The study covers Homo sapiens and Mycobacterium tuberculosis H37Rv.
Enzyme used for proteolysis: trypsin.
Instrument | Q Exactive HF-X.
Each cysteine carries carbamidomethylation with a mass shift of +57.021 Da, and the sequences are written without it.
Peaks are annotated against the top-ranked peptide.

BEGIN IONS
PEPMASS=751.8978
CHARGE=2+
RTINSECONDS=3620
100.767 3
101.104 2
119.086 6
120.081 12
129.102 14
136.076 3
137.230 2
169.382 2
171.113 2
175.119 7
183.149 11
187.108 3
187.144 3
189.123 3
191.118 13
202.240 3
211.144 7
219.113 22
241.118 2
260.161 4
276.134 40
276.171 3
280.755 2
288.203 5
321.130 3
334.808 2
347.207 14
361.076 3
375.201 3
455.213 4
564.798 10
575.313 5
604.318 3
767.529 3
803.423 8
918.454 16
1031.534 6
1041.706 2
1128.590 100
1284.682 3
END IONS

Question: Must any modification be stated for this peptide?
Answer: No, nothing to report.

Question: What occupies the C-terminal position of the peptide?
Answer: It is arginine (R).

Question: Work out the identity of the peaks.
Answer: 175.119 = y1 | 288.203 = y2 | 575.313 = y5 | 803.423 = y7 | 918.454 = y8 | 1031.534 = y9 | 1128.590 = y10 | 564.798 = y10²⁺ | 1284.682 = y12 | 219.113 = b2 | 276.134 = b3 | 375.201 = b4 | 191.118 = a2 | 347.207 = a4 | 183.149 = internal PI-CO | 211.144 = internal PI | 455.213 = internal PIDE | 120.081 = imm(F)

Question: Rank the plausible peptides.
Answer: AFGVPIDEVTGELR (99%)

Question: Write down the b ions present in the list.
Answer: b2, b3 and b4.

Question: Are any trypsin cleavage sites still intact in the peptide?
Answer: There are none.